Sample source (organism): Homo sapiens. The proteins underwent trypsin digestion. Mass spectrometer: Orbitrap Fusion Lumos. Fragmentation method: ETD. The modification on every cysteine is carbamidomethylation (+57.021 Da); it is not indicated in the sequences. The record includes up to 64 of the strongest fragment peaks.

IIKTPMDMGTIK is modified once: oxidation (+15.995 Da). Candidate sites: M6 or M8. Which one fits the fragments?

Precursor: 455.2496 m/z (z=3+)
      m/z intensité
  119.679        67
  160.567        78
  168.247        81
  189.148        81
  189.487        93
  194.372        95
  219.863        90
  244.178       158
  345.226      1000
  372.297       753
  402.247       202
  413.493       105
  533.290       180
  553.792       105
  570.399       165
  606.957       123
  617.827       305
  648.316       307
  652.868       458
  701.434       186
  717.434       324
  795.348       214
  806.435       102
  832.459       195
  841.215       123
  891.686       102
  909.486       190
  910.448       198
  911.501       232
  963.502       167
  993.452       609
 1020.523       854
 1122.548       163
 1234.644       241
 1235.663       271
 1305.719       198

M6 is the site: IIKTPM[Oxidation]DMGTIK. A modification at M6 accounts for z6 at 648.316, c6 at 717.434 and c7 at 832.459, whereas one at M8 does not.

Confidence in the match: very high, 99%
Annotation:
z2: 244.178
z3: 345.226
c3: 372.297
z4: 402.247
z5: 533.290
c5: 570.399
c11^2: 617.827
z6: 648.316
c6: 717.434
z7: 795.348
c7: 832.459
c8: 963.502
z9: 993.452
c9: 1020.523
z10+1: 1122.548
c11: 1234.644